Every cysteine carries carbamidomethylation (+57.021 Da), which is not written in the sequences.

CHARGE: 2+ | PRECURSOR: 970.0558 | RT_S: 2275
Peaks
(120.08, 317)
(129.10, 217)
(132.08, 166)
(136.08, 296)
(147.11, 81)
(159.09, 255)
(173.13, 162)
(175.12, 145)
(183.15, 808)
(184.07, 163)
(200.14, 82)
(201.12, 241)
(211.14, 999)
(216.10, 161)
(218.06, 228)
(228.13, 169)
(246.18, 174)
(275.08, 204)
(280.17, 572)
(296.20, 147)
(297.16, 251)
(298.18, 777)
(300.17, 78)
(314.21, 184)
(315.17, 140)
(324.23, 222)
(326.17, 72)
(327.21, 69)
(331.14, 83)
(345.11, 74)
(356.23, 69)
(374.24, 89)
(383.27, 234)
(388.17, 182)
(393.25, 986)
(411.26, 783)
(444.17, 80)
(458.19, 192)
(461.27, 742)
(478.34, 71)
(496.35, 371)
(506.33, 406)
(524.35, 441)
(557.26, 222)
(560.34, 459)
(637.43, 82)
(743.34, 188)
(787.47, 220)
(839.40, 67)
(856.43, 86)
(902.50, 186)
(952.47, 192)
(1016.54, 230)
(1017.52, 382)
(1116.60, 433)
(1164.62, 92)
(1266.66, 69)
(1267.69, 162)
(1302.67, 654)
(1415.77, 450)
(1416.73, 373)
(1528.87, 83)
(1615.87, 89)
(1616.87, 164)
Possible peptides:
- IPISILWVDDNIVSQVK 99%
Chemical formula: C90H147N21O26 | Theoretical neutral mass: 1938.0826 Da | Explained intensity: 78% | Bond coverage: 15 of 16 | Precursor neutral mass: 1938.097 Da
Peak identities: 129.10 y(1)-18, 147.11 y(1), 159.09 immonium W, 173.13 int IS-28, 183.15 a(2), 200.14 int NI-28, 201.12 int IS, 211.14 b(2), 216.10 int SQ, 228.13 int NI, 246.18 y(2), 280.17 int PIS-18, 296.20 int ISI-18, 297.16 int VSQ-18, 298.18 int PIS, 300.17 int LW, 314.21 int ISI, 315.17 int VSQ, 324.23 b(3), 345.11 int DDN, 374.24 y(3), 383.27 a(4), 393.25 b(4)-18, 411.26 b(4), 444.17 int VDDN, 458.19 int DDNI, 461.27 y(4), 496.35 a(5), 506.33 b(5)-18, 524.35 b(5), 560.34 y(5), 637.43 b(6), 787.47 y(7), 902.50 y(8), 1017.52 y(9), 1116.60 y(10), 1266.66 b(11), 1302.67 y(11), 1415.77 y(12), 1615.87 y(14), 1616.87 y(14) M+1

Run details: Taxonomy: Arabidopsis thaliana. Recorded for this sample: strain: Col-0; extract: anti-FLAG immunoprecipitation of pupylated proteins. The peptides come from proteins digested with trypsin. Mass spectrometer Orbitrap Fusion Lumos, fragmentation HCD.